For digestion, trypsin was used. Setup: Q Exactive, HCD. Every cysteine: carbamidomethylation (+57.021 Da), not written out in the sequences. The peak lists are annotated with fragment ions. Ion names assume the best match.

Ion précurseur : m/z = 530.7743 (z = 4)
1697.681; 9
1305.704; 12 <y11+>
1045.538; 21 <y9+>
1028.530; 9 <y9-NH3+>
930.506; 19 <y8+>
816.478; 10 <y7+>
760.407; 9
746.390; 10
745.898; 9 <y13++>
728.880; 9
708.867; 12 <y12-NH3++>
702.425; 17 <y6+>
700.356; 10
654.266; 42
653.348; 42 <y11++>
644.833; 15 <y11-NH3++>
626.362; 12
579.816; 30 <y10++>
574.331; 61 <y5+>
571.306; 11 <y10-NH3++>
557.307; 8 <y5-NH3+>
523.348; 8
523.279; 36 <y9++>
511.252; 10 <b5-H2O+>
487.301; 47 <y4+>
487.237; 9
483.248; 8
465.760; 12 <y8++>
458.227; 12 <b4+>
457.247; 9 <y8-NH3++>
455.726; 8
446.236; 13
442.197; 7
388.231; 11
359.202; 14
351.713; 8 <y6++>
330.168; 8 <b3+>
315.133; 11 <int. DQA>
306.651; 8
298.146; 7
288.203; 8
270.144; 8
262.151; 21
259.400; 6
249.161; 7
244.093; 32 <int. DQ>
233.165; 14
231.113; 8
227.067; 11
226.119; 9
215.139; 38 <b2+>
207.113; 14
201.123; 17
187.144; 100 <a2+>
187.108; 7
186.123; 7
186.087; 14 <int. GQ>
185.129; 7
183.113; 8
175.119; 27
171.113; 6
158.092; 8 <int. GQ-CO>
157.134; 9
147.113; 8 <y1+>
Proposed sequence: TLDQATGQFLDNNKSPSRK - confident
Mods: none; Molecular formula: C89H146N28O32; Calculated mass: 2119.0658 Da; Mass error: +1.1 ppm; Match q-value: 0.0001; Measured neutral mass: 2119.068 Da